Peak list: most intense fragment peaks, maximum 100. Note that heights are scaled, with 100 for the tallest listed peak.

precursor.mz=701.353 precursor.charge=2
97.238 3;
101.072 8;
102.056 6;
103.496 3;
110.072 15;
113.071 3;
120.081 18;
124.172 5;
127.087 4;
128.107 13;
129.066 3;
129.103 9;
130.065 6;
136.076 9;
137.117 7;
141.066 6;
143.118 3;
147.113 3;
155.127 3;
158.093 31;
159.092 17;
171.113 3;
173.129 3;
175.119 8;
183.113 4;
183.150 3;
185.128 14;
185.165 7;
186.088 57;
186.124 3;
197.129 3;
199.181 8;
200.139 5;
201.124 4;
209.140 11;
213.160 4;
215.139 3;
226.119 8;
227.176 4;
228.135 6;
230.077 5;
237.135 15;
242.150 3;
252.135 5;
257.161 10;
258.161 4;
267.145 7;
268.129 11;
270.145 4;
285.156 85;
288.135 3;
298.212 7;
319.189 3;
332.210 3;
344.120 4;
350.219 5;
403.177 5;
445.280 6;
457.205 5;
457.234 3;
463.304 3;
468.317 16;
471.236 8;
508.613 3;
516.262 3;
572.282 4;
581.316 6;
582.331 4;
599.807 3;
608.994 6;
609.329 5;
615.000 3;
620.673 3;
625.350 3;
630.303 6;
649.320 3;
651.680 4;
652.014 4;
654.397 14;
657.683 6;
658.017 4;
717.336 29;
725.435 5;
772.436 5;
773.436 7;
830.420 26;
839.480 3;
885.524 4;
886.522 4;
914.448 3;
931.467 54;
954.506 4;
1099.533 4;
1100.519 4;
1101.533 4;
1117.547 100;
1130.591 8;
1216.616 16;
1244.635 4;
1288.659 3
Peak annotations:
175.119 → y1
403.177 → y2
516.262 → y3
630.303 → y4
717.336 → y5
830.420 → y6
931.467 → y7
1117.547 → y8
1216.616 → y9
186.088 → b2
285.156 → b3
471.236 → b4
572.282 → b5
914.448 → y7-NH3
457.234 → y7-H2O++
1099.533 → y8-H2O
1100.519 → y8-NH3
599.807 → y9-H2O++
267.145 → b3-H2O
268.129 → b3-NH3
158.093 → a2
257.161 → a3
143.118 → internal AV-CO
171.113 → internal AV
173.129 → internal LS-CO
183.113 → internal LS-H2O
197.129 → internal TL-H2O
200.139 → internal NL-CO
201.124 → internal LS
215.139 → internal TL
228.135 → internal NL
288.135 → internal WT
159.092 → imm(W)
Potential peptides:
1. NAVWTLSNLC(+125.05)R (prob. 99%)
Mods: N-ethylmaleimide on C10
Monoisotopic mass: 1400.6871 Da
Matched intensity: 57%
Bonds covered: 9 of 10
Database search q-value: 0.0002

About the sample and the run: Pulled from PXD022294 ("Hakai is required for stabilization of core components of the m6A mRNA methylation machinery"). The biological material was derived from Drosophila melanogaster. Sample conditions: strain: S2R+; material: cells; silac mix: Hakai knockdown (heavy) vs lacZ control knockdown (light), forward. Proteins were cut into peptides with trypsin. Which instrument and fragmentation? Q Exactive Plus and HCD.